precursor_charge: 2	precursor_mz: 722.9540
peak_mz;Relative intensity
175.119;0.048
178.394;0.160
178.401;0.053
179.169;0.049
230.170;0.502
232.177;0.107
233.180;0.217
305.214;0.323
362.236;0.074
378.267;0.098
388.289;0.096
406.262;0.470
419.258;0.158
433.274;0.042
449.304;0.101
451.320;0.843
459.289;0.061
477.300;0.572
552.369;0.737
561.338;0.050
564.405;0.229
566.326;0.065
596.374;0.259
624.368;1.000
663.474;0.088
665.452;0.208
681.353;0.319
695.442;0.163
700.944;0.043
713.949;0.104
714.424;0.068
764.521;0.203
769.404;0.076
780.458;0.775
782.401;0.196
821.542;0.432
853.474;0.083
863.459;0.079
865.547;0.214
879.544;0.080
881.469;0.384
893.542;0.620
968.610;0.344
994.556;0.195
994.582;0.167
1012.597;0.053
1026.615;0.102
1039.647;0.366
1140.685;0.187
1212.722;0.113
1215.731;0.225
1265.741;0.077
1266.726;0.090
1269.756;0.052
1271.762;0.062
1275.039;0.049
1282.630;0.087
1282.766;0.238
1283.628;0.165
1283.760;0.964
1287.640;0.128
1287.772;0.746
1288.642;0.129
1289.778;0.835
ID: [TMTpro]-TAFVGITK[TMTpro] (98%)
Mods: a TMTpro tag on the N-terminus and a TMTpro tag on K8
Chemical formula: C55[13C]14H115N11[15N]4O17
Matched intensity: 49%
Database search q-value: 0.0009
From protein: Glycine cleavage system H protein, mitochondrial (GCV3, P39726)
Protein positions: 61-68
Protein's organism: Saccharomyces cerevisiae
Stretches of unproven order: V4-G5
Matched peaks:
  305.214 cleaved tag
  378.267 a(1)
  406.262 b(1)
  449.304 a(2)
  451.320 y(1)
  459.289 b(2)-H2O
  477.300 b(2)
  552.369 y(2)
  596.374 a(3)
  624.368 b(3)
  665.452 y(3)
  713.949 precursor-H2O 2+
  780.458 b(5)
  821.542 y(5)
  865.547 a(6)
  893.542 b(6)
  968.610 y(6)
  994.582 b(7)
  1039.647 y(7)

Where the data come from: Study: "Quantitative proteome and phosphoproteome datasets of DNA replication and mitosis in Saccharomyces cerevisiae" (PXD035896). The sample was sourced from Saccharomyces cerevisiae. Sample details: strain: W303; material: cells; genotype: wild type; medium: YEPD (yeast extract, peptone, glucose); method: TMT isobaric labelling. Enzyme: trypsin. Spectra were acquired by HCD fragmentation.